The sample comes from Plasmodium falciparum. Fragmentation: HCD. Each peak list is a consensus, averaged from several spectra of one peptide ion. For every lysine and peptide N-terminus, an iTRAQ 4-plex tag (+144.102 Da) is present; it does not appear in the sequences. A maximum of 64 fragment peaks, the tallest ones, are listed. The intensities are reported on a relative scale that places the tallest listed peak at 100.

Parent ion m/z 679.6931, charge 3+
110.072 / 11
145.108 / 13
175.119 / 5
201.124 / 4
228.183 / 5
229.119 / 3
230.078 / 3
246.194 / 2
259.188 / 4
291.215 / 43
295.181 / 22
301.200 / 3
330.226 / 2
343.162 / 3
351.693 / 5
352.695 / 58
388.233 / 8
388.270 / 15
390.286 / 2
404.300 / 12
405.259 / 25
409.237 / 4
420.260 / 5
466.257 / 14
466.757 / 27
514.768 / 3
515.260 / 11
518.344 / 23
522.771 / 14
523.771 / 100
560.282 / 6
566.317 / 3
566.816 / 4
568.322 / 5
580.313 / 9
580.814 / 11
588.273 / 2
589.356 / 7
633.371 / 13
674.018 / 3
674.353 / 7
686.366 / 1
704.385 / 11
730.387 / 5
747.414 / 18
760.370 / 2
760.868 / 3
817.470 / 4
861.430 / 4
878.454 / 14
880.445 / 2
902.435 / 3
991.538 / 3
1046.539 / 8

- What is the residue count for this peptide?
  The peptide is 14 residues long.

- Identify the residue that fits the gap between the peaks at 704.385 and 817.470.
  The interval measures 113.085 and matches leucine or isoleucine (L/I), residue mass 113.084.

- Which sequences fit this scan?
  GKDDINDIMNDLNK [0.99]

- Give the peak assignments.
  y1 at 291.215; y2 at 405.259; y3 at 518.344; y4 at 633.371; y5 at 747.414; y6 at 878.454; y7 at 991.538; b3 at 589.356; b3++ at 295.181; b4 at 704.385; b4++ at 352.695; b5 at 817.470; b5++ at 409.237; b6++ at 466.257; b7 at 1046.539; b7++ at 523.771; b8++ at 580.313; b11++ at 760.370; y2-NH3 at 388.233; y5-NH3 at 730.387; y6-NH3 at 861.430; b4-H2O at 686.366; b7-H2O++ at 514.768; b7-NH3++ at 515.260; prec-NH3+++ at 674.018; int. DI-CO at 201.124; int. DI at 229.119; int. ND at 230.078; int. DIN at 343.162; cleaved tag at 145.108; b8++ M+1 at 580.814; prec-NH3+++ M+1 at 674.353; b11++ M+1 at 760.868

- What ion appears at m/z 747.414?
  mz=747.414; ion=y5; description=the last 5 residues (NDLNK), charge 1+

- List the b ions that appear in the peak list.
  b3, b4, b5, b6, b7, b8 and b11.

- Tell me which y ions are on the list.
  y1, y2, y3, y4, y5, y6 and y7.